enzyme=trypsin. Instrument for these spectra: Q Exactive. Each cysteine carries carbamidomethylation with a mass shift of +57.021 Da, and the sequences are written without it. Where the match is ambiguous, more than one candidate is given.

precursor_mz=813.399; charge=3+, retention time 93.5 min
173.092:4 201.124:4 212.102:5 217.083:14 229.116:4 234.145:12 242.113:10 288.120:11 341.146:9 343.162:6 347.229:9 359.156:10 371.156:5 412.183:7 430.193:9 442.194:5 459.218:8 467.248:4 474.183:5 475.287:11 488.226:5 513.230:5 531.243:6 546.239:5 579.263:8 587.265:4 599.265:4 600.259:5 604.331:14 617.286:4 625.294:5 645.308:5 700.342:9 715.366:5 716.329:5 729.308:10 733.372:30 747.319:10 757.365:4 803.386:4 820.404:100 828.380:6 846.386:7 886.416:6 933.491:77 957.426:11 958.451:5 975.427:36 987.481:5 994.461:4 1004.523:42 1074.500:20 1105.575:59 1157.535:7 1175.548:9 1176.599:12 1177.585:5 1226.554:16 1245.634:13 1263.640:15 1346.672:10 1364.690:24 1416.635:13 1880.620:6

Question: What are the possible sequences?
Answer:
1. AASEATSEVEVTSATALSEEQLSK (99%)

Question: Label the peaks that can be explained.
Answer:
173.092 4 int AT
201.124 4 int VT
212.102 5 b3-H2O
217.083 14 int SE
229.116 4 int EV
234.145 12 y2
242.113 10 ?
288.120 11 int ASE
341.146 9 b4-H2O
343.162 6 ?
347.229 9 y3
359.156 10 b4
371.156 5 ?
412.183 7 b5-H2O
430.193 9 b5
442.194 5 ?
459.218 8 ?
467.248 4 y8^2
474.183 5 int SEEQ
475.287 11 y4
488.226 5 ?
513.230 5 b6-H2O
531.243 6 b6
546.239 5 ?
579.263 8 ?
587.265 4 ?
599.265 4 ?
600.259 5 b7-H2O
604.331 14 y5
617.286 4 ?
625.294 5 ?
645.308 5 ?
700.342 9 ?
715.366 5 y6-H2O
716.329 5 ?
729.308 10 b8-H2O
733.372 30 y6
747.319 10 b8
757.365 4 ?
803.386 4 y7-NH3
820.404 100 y7
828.380 6 b9-H2O
846.386 7 b9
886.416 6 ?
933.491 77 y8
957.426 11 b10-H2O
958.451 5 ?
975.427 36 b10
987.481 5 ?
994.461 4 ?
1004.523 42 y9
1074.500 20 b11
1105.575 59 y10
1157.535 7 b12-H2O
1175.548 9 b12
1176.599 12 y11
1177.585 5 ?
1226.554 16 ?
1245.634 13 y12-H2O
1263.640 15 y12
1346.672 10 y13-H2O
1364.690 24 y13
1416.635 13 b15-H2O
1880.620 6 ?

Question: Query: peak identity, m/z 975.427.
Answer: The peak at m/z 975.427 is b10: the first 10 residues (AASEATSEVE), charge 1+.

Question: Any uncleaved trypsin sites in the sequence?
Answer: None were missed.

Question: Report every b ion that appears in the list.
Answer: b4, b5, b6, b8, b9, b10, b11 and b12.